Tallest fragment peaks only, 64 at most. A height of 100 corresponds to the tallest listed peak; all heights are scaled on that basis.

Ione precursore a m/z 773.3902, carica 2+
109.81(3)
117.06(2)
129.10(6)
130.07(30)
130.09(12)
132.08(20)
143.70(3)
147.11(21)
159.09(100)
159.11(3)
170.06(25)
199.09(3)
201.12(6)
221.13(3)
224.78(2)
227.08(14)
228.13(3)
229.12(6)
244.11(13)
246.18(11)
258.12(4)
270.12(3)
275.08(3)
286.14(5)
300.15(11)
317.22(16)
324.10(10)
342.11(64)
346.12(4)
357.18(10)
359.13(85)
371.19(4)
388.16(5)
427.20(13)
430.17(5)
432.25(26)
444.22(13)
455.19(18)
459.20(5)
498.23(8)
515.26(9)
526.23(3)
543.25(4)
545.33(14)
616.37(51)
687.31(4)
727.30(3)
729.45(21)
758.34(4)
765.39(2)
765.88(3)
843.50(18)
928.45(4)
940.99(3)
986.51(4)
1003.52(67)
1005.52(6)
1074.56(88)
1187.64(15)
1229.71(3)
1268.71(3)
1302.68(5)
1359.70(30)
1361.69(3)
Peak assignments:
mz,ion
129.10,y1-H2O
130.09,y1-NH3
147.11,y1
159.09,imm(W)
201.12,int. DL-CO
228.13,int. NI
229.12,int. DL
244.11,b2
246.18,y2
275.08,int. C[Carbamidomethyl]N
286.14,int. GDL
300.15,int. DLA
317.22,y3
346.12,int. AC[Carbamidomethyl]N
357.18,int. GDLA
359.13,b3
371.19,int. ALDA
388.16,int. C[Carbamidomethyl]NI
432.25,y4
459.20,int. LAC[Carbamidomethyl]N
515.26,a5
543.25,b5
545.33,y5
616.37,y6
729.45,y7
843.50,y8
986.51,y9-NH3
1003.52,y9
1074.56,y10
1187.64,y11
1302.68,y12
1359.70,y13
Plausible peptides:
1. WGDLAC[Carbamidomethyl]NIALDAVK (confidence 99%)
PTMs: carbamidomethylation on C6
Elemental formula: C68H108N18O21S
Theoretical neutral mass: 1544.7657 Da
Error: +0.1 ppm
Bonds covered: 13 of 13
Residues whose order the peaks leave open: none

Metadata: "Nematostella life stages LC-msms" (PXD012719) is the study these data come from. The sample under study is from Nematostella vectensis. The protein sample was treated with trypsin for digestion. Recorded on Q Exactive. Note that fragments of known charge are reported as if singly charged.